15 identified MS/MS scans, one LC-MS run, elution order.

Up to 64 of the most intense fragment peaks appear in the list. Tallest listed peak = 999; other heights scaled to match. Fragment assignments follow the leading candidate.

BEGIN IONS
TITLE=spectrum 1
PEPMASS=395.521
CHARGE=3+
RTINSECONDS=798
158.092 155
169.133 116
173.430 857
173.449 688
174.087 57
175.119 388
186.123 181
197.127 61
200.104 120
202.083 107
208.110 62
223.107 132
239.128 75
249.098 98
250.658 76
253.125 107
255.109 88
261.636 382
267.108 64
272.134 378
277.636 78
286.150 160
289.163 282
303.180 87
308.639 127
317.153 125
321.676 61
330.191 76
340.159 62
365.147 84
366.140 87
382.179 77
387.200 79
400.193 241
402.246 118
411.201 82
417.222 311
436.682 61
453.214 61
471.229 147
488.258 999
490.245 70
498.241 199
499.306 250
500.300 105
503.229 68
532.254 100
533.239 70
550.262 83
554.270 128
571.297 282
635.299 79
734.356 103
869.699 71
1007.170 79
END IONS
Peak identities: 175.119 = y1 +R; 289.163 = y2 +N; 417.222 = y3 +Q; 488.258 = y4 +A; 635.299 = y5 +M[Oxidation]; 186.123 = b2 +GK; 387.200 = b4 +NS; 550.262 = b5 +Y; 158.092 = y1-NH3; 272.134 = y2-NH3; 400.193 = y3-NH3; 471.229 = y4-NH3; 571.297 = y5-CH4SO; 734.356 = y6-CH4SO; 532.254 = b5-H2O; 533.239 = b5-NH3; 365.147 = NSY internal
What it could be: {"GKNSYM[Oxidation]AQNR": "99%"}
PTMs: oxidation on M6
Protein match: Coenzyme A disulfide reductase (CoA-disulfide reductase) (CoADR) (CD630_17970, Q187A7)

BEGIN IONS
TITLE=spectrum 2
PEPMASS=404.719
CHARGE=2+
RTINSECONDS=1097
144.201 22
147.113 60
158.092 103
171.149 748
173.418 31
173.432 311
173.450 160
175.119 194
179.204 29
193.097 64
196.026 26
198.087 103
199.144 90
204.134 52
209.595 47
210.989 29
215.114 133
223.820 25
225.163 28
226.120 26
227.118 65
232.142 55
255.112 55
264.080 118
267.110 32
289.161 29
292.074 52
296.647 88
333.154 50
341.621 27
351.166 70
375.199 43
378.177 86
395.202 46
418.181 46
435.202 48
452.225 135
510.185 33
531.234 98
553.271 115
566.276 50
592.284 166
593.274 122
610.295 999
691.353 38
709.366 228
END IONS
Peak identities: 175.119 = y1 +R; 232.142 = y2 +G; 395.202 = y3 +Y; 452.225 = y4 +G; 553.271 = y5 +T; 610.295 = y6 +G; 709.366 = y7 +V; 199.144 = b2 +VV; 158.092 = y1-NH3; 215.114 = y2-NH3; 378.177 = y3-NH3; 435.202 = y4-NH3; 592.284 = y6-H2O; 593.274 = y6-NH3; 296.647 = y6-H2O^2; 691.353 = y7-H2O; 171.149 = a2
What it could be: {"VVGTGYGR": "99%"}
PTMs: none
Protein match: CoA enzyme activase (CD630_17500, Q186V6)

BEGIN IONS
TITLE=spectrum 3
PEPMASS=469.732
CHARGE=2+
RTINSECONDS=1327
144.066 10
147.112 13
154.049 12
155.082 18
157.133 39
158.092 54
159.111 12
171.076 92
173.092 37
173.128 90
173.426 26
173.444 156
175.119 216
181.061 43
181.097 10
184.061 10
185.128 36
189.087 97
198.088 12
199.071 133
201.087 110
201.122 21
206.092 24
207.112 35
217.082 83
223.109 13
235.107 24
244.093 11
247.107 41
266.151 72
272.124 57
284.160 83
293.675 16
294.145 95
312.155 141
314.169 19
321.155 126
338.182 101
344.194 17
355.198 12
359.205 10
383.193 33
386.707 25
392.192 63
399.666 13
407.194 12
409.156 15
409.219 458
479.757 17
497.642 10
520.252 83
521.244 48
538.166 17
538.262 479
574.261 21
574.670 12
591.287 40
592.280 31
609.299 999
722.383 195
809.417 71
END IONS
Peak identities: 175.119 = y1 +R; 338.182 = y2 +Y; 409.219 = y3 +A; 538.262 = y4 +E; 609.299 = y5 +A; 722.383 = y6 +I; 809.417 = y7 +S; 217.082 = b2 +ES; 158.092 = y1-NH3; 321.155 = y2-NH3; 392.192 = y3-NH3; 520.252 = y4-H2O; 591.287 = y5-H2O; 199.071 = b2-H2O; 312.155 = b3-H2O; 383.193 = b4-H2O; 189.087 = a2; 157.133 = IA-CO internal; 173.092 = AE-CO internal; 173.128 = SI-CO internal; 185.128 = IA internal; 201.087 = AE internal; 201.122 = SI internal; 207.112 = AY-CO internal; 235.107 = AY internal; 272.124 = AEA internal; 314.169 = IAE internal
What it could be: {"ESIAEAYR": "99%"}
PTMs: none
Protein match: DNA gyrase subunit A (gyrA, Q18C90)

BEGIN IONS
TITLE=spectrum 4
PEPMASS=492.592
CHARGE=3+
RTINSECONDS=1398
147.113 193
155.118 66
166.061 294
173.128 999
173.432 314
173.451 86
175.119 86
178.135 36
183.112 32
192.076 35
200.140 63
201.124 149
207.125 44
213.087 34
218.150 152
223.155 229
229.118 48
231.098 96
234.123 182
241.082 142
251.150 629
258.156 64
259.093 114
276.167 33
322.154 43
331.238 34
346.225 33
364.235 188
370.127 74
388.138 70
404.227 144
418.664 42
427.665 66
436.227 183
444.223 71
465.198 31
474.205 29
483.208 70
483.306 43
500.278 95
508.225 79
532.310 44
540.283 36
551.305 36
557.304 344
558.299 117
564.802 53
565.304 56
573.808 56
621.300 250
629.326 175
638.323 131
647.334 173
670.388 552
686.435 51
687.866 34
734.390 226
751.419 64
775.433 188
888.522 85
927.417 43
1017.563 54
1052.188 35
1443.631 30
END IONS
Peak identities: 147.113 = y1 +K; 218.150 = y2 +A; 331.238 = y3 +L; 532.310 = y5 +NS; 647.334 = y6 +D; 775.433 = y7 +K; 888.522 = y8 +L; 1017.563 = y9 +E; 573.808 = y10^2 +E; 638.323 = y11^2 +E; 687.866 = y12^2 +V; 201.124 = b2 +TV; 200.140 = y2-H2O; 629.326 = y6-H2O; 500.278 = y9-H2O^2; 564.802 = y10-H2O^2; 183.112 = b2-H2O; 927.417 = b8-NH3; 621.300 = b11-NH3^2; 173.128 = a2; 370.127 = EEE-H2O internal; 388.138 = EEE internal; 565.304 = y10-H2O^2 13C
What it could be: {"TVEEELKDNSLAK": "99%"}
PTMs: none
Protein match: Recombinase Tn1549-like, CTn2-Orf34 (CD630_04360, Q188M4)

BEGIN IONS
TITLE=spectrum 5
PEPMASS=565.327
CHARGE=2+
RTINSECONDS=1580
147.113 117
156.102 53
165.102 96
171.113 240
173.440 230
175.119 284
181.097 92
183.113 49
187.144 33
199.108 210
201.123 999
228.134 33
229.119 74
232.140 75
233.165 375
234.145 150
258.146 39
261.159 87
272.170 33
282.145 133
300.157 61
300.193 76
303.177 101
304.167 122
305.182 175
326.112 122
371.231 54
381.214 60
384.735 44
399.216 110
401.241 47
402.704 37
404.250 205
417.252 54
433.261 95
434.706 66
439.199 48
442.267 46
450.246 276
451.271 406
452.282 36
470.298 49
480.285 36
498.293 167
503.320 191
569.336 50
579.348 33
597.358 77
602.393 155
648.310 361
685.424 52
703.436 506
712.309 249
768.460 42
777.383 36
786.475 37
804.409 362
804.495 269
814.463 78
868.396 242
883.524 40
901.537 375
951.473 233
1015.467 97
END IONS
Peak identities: 147.113 = y1 +K; 234.145 = y2 +S; 305.182 = y3 +A; 404.250 = y4 +V; 503.320 = y5 +V; 602.393 = y6 +V; 703.436 = y7 +T; 901.537 = y9 +PT; 451.271 = y9^2; 229.119 = b2 +DI; 685.424 = y7-H2O; 786.475 = y8-H2O; 883.524 = y9-H2O; 442.267 = y9-H2O^2; 201.123 = a2; 171.113 = VA internal; 181.097 = PT-H2O internal; 199.108 = PT internal; 258.146 = VAS internal; 282.145 = PTT-H2O internal; 300.157 = PTT internal; 300.193 = TVV internal; 401.241 = TTVV internal; 498.293 = PTTVV internal; 597.358 = PTTVVV internal
What it could be: {"DIPTTVVVASK": "99%"}
PTMs: none
Protein match: Glycerol-3-phosphate dehydrogenase [NAD(P)+] (gpsA, Q182W5)

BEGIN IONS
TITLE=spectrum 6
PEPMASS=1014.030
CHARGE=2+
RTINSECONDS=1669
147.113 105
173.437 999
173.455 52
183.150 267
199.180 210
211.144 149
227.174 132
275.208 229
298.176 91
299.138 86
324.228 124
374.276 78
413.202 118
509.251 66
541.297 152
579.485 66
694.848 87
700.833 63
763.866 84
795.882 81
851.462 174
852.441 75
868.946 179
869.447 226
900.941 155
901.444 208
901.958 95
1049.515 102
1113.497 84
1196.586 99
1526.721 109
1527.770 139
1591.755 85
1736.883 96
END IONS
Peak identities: 147.113 = y1 +K; 275.208 = y2 +K; 374.276 = y3 +V; 851.462 = y7; 694.848 = y11^2; 795.882 = y13^2 +SD; 900.941 = y15^2 +PI; 227.174 = b2 +IL; 324.228 = b3 +P; 1196.586 = y10-CH4SO; 1736.883 = y15-CH4SO; 868.946 = y15-CH4SO^2; 199.180 = a2; 298.176 = PIS internal; 413.202 = PISD internal; 541.297 = PISDK internal; 869.447 = y15-CH4SO^2 13C; 901.444 = y15^2 13C
What it could be: {"ILPISDKFM[Oxidation]DYANEVKK": "99%"}
PTMs: oxidation on M9
Protein match: Threonine--tRNA ligase (thrS, Q189B8)

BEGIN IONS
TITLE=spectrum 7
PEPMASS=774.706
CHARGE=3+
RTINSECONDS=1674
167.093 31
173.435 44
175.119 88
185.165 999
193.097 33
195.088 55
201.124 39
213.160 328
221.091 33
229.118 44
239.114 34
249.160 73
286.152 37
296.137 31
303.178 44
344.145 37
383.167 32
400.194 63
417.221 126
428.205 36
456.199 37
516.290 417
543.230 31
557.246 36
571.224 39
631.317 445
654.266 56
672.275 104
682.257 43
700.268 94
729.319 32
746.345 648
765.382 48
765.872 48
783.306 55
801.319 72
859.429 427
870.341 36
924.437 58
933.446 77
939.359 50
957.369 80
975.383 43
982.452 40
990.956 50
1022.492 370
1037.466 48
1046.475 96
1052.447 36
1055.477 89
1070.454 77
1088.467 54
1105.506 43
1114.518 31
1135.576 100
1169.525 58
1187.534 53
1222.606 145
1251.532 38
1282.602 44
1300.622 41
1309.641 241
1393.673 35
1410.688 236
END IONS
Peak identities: 175.119 = y1 +R; 303.178 = y2 +Q; 417.221 = y3 +N; 516.290 = y4 +V; 631.317 = y5 +D; 746.345 = y6 +D; 859.429 = y7 +I; 1022.492 = y8 +Y; 1135.576 = y9 +L; 1222.606 = y10 +S; 1309.641 = y11 +S; 1410.688 = y12 +T; 933.446 = y17^2; 990.956 = y18^2 +D; 1055.477 = y19^2 +E; 213.160 = b2 +LV; 1187.534 = b12; 1300.622 = b13 +L; 286.152 = y2-NH3; 400.194 = y3-NH3; 729.319 = y6-NH3; 1393.673 = y12-NH3; 924.437 = y17-H2O^2; 982.452 = y18-NH3^2; 1046.475 = y19-H2O^2; 1169.525 = b12-H2O; 1282.602 = b13-H2O; 185.165 = a2; 167.093 = GH-CO internal; 195.088 = GH internal; 201.124 = SL internal; 229.118 = VE internal; 239.114 = HT internal; 296.137 = GHT internal; 344.145 = VED internal; 383.167 = GHTS internal
What it could be: {"LVEDGGFGHTSSLYIDDVNQR": "99%"}
PTMs: none
Protein match: Aldehyde-alcohol dehydrogenase (adhE1, Q184F6)

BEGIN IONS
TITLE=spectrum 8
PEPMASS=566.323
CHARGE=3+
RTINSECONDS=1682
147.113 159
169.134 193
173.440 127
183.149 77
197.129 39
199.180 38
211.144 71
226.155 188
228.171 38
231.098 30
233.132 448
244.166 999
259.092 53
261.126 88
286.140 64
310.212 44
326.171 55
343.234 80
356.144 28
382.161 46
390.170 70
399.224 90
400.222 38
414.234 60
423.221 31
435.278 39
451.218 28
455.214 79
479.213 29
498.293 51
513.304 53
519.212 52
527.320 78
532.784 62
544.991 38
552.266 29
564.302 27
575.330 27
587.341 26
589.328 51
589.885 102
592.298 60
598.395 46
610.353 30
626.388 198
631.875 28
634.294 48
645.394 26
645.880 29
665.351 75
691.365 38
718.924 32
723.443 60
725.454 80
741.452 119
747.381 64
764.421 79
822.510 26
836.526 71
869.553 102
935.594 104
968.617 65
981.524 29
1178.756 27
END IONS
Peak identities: 147.113 = y1 +K; 244.166 = y2 +P; 343.234 = y3 +V; 741.452 = y7; 869.553 = y8 +K; 435.278 = y8^2; 968.617 = y9 +V; 1178.756 = y11 +PI; 589.885 = y11^2; 718.924 = y13^2 +EE; 261.126 = b2 +M[Oxidation]I; 390.170 = b3 +E; 519.212 = b4 +E; 226.155 = y2-H2O; 723.443 = y7-H2O; 645.394 = y12-H2O^2; 645.880 = y12-NH3^2; 197.129 = b2-CH4SO; 326.171 = b3-CH4SO; 455.214 = b4-CH4SO; 552.266 = b5-CH4SO; 665.351 = b6-CH4SO; 764.421 = b7-CH4SO; 233.132 = a2; 544.991 = prec-CH4SO^3; 183.149 = PI-CO internal; 211.144 = PI internal; 228.171 = VK internal; 231.098 = EE-CO internal; 259.092 = EE internal; 286.140 = GDI internal; 310.212 = PIV internal; 356.144 = EEP internal; 399.224 = GDII internal; 400.222 = VKGD internal; 414.234 = KGDI internal; 610.353 = PIVKGD internal
What it could be: {"M[Oxidation]IEEPIVKGDIIVPK": "99%"}
PTMs: oxidation on M1
Protein match: Elongation factor 4 (lepA, Q182F4)

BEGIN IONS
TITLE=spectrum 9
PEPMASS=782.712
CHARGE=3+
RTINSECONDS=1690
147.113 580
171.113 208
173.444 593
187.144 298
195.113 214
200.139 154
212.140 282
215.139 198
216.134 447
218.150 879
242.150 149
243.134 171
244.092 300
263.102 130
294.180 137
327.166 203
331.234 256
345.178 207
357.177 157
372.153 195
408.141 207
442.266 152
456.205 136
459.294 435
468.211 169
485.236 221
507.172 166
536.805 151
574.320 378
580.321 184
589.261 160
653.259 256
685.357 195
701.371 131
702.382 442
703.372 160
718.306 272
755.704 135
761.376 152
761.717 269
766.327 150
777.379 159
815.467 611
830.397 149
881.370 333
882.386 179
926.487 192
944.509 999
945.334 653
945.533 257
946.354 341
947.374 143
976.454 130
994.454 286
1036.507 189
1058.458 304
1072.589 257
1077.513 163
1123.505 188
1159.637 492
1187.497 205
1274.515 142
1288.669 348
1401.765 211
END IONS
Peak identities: 147.113 = y1 +K; 218.150 = y2 +A; 331.234 = y3 +L; 459.294 = y4 +Q; 574.320 = y5 +D; 702.382 = y6 +Q; 815.467 = y7 +I; 944.509 = y8 +E; 1072.589 = y9 +K; 536.805 = y9^2; 1159.637 = y10 +S; 580.321 = y10^2; 1288.669 = y11 +E; 1401.765 = y12 +L; 701.371 = y12^2; 653.259 = b5; 1058.458 = b8 +EYL; 1187.497 = b9 +E; 1274.515 = b10 +S; 766.327 = b12^2 +KE; 200.139 = y2-H2O; 442.266 = y4-NH3; 685.357 = y6-NH3; 926.487 = y8-H2O; 212.140 = b2-CH4SO; 327.166 = b3-CH4SO; 589.261 = b5-CH4SO; 718.306 = b6-CH4SO; 881.370 = b7-CH4SO; 994.454 = b8-CH4SO; 761.376 = prec-CH4SO^3; 215.139 = LE-CO internal; 216.134 = SK internal; 242.150 = IQ internal; 243.134 = LE internal; 244.092 = QD internal; 263.102 = DF internal; 345.178 = ESK internal; 357.177 = IQD internal; 372.153 = QDQ internal; 408.141 = DEY internal; 485.236 = IQDQ internal; 507.172 = DFDE internal; 761.717 = prec-CH4SO^3 13C
What it could be: {"KM[Oxidation]DFDEYLESKEIQDQLAK": "99%"}
PTMs: oxidation on M2
Protein match: ABC-type transport system, ATP-binding protein (CD630_20680, Q188D7)

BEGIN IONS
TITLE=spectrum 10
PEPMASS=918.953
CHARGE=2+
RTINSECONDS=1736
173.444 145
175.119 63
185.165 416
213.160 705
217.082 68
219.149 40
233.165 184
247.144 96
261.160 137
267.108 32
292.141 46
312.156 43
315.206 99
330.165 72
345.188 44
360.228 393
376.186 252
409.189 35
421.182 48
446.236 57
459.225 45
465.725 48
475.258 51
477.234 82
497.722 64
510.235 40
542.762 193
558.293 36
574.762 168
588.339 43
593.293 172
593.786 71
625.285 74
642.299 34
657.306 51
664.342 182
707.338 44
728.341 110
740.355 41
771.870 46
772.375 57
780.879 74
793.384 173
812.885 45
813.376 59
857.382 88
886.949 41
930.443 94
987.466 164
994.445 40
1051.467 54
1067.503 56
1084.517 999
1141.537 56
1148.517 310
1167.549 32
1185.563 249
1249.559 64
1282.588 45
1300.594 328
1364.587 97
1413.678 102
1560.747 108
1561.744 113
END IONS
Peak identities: 175.119 = y1 +R; 409.189 = y3 +SM[Oxidation]; 510.235 = y4 +T; 657.306 = y5 +F; 728.341 = y6 +A; 857.382 = y7 +E; 994.445 = y8 +H; 497.722 = y8^2; 1051.467 = y9 +G; 1148.517 = y10 +P; 574.762 = y10^2; 1249.559 = y11 +T; 625.285 = y11^2; 1364.587 = y12 +D; 213.160 = b2 +IV; 360.228 = b3 +F; 588.339 = b5 +LD; 664.342 = b12^2; 345.188 = y3-CH4SO; 446.236 = y4-CH4SO; 793.384 = y7-CH4SO; 930.443 = y8-CH4SO; 465.725 = y8-CH4SO^2; 987.466 = y9-CH4SO; 1084.517 = y10-CH4SO; 542.762 = y10-CH4SO^2; 1185.563 = y11-CH4SO; 1300.594 = y12-CH4SO; 1413.678 = y13-CH4SO; 1560.747 = y14-CH4SO; 185.165 = a2; 886.949 = prec-CH4SO^2; 292.141 = PGH internal; 312.156 = LDT-H2O internal; 330.165 = LDT internal; 376.186 = FLD internal; 421.182 = PGHE internal; 475.258 = VFLD internal; 477.234 = FLDT internal; 1561.744 = y14-CH4SO 13C
What it could be: {"IVFLDTPGHEAFTSM[Oxidation]R": "99%"}
PTMs: oxidation on M15
Protein match: Translation initiation factor IF-2 (infB, Q18BH4)

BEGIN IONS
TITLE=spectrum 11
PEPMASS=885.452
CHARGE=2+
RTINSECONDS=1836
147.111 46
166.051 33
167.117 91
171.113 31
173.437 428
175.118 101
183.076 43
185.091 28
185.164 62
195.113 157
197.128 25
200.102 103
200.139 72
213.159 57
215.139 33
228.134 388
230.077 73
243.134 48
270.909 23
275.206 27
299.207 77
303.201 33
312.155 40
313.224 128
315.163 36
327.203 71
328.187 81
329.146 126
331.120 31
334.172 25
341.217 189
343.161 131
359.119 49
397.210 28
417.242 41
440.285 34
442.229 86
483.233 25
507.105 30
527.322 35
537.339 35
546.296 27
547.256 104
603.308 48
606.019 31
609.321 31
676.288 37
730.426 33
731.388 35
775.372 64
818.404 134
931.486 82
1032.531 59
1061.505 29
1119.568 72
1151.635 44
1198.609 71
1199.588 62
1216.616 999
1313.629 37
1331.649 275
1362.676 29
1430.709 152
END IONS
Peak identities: 147.111 = y1 +K; 275.206 = y2 +K; 537.339 = y4 +YV; 1151.635 = y10; 171.113 = b2 +IG; 228.134 = b3 +G; 343.161 = b4 +D; 200.139 = a3; 315.163 = a4
What it could be: {"IGGDEFDESIVAYVKK": "90%"}
PTMs: none
Protein match: Cell shape-determining protein MreB (mreB2, Q18B05)

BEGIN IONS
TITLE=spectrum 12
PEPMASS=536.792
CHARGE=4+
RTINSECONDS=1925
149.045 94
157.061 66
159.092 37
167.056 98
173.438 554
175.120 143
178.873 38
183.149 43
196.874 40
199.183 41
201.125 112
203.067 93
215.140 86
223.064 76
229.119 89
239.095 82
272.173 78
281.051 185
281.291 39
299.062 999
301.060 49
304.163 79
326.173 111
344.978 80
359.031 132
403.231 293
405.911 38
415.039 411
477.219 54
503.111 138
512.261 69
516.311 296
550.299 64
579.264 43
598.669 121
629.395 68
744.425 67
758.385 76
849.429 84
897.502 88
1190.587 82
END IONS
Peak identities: 175.120 = y1 +R; 304.163 = y2 +E; 403.231 = y3 +V; 516.311 = y4 +L; 629.395 = y5 +I; 744.425 = y6 +D; 203.067 = b2 +SD; 1190.587 = b11; 758.385 = b14^2 +PLD; 326.173 = DLP internal
What it could be: {"SDSSTKIDKDLPLDILVER": "90%"}
PTMs: none
Protein match: Methionine synthase (CD630_35960, Q181J6)

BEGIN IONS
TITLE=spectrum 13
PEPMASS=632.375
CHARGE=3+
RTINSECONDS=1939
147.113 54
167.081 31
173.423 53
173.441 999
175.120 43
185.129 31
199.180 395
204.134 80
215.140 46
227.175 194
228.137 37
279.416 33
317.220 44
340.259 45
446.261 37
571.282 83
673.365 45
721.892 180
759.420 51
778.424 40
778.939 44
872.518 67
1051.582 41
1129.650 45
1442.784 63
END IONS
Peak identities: 147.113 = y1 +K; 204.134 = y2 +G; 317.220 = y3 +L; 446.261 = y4 +E; 759.420 = y7 +EAI; 872.518 = y8 +I; 1129.650 = y10 +EK; 673.365 = y12^2 +SE; 1442.784 = y13 +P; 721.892 = y13^2; 778.424 = y14^2 +I; 227.175 = b2 +LI; 340.259 = b3 +I; 199.180 = a2; 185.129 = AI internal
What it could be: {"LIIIPSEEKIEAIELGK": "99%"}
PTMs: none
Protein match: Valine--tRNA ligase (valS, Q180A1)

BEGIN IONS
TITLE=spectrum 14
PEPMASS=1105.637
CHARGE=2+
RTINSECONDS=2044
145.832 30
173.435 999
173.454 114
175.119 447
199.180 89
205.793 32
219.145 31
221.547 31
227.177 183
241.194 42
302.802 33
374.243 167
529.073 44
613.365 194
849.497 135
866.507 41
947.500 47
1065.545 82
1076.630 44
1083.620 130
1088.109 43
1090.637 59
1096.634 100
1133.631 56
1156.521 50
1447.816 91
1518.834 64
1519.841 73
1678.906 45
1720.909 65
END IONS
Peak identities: 175.119 = y1 +R; 613.365 = y5; 227.177 = b2 +IL; 374.243 = b3 +F; 849.497 = y7-NH3; 1076.630 = y9-NH3; 1133.631 = y10-NH3; 1518.834 = y14-NH3; 199.180 = a2; 1096.634 = prec-H2O^2; 1519.841 = y14-NH3 13C
What it could be: {"ILFVTTANSLGNIPRPLLDR": "90%"}
PTMs: none
Protein match: Lon protease (lon, Q180E4)

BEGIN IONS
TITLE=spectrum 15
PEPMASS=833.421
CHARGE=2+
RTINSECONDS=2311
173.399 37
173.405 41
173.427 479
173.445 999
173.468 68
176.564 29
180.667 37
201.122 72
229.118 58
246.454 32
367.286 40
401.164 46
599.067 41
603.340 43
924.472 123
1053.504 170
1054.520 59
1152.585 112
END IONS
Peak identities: 603.340 = y5; 924.472 = y8 +GYT; 1053.504 = y9 +E; 1152.585 = y10 +V; 229.118 = b2 +DL; 401.164 = b4 +GD; 201.122 = a2
What it could be: {"DLGDLVEGYTEVLSR": "90%"}
PTMs: none
Protein match: Phosphoribosylaminoimidazole-succinocarboxamide synthase (purC, Q18CV5)

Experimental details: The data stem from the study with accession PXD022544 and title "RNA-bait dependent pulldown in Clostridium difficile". organism=Clostridioides difficile 630. RNA-binding proteins of Clostridium difficile strain 630 were captured from cell lysate with biotinylated bait RNAs on streptavidin beads and identified by mass spectrometry. The sample: strain: 630; material: cell lysate; extract: RNA-bait pull-down eluate (streptavidin beads). Digestion of the proteins employed trypsin. MS2 spectra: HCD, acquired on Orbitrap Fusion.